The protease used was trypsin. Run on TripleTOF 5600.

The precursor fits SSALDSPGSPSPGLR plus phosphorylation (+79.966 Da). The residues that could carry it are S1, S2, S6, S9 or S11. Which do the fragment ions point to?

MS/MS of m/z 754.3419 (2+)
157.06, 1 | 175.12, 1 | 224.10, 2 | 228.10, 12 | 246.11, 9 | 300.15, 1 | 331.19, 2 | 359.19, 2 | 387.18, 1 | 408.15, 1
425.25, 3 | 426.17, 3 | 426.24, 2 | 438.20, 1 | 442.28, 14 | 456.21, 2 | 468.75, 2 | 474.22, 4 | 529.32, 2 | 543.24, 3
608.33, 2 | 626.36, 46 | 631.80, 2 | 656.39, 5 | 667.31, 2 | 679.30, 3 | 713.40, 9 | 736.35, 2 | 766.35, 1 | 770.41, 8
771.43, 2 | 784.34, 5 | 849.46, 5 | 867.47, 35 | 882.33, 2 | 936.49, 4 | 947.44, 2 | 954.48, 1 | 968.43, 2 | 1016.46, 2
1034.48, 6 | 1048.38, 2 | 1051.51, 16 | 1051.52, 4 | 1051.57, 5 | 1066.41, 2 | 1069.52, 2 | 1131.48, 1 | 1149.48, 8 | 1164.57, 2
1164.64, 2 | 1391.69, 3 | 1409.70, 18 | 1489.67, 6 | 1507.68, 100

The site is S6, that is, SSALDS[+79.9663]PGSPSPGLR. With the modification on S6 there is a fit to y7 at 713.40, y8 at 770.41 and y9 at 867.47; with it on S9 there is not. S6 accounts for b3 at 246.11, y10 at 1034.48 and y11 at 1149.48, which S2 cannot do. S6 fits b3 at 246.11, y10 at 1034.48 and y11 at 1149.48; the alternative, S1, fails to.

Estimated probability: 99%
Fragment assignments:
175.12	y1
442.28	y4
529.32	y5
626.36	y6
713.40	y7
770.41	y8
867.47	y9
1034.48	y10
1149.48	y11
631.80	y12²⁺
667.31	y13²⁺
246.11	b3
359.19	b4
474.22	b5
882.33	b9
1066.41	b11
425.25	y4-NH3
849.46	y9-H2O
936.49	y10-H3PO4
1016.46	y10-H2O
468.75	y10-H3PO4²⁺
1051.52	y11-H3PO4
1131.48	y11-H2O
157.06	b2-H2O
228.10	b3-H2O
456.21	b5-H2O
543.24	b6-H3PO4
784.34	b9-H3PO4
968.43	b11-H3PO4
1048.38	b11-H2O
1507.68	prec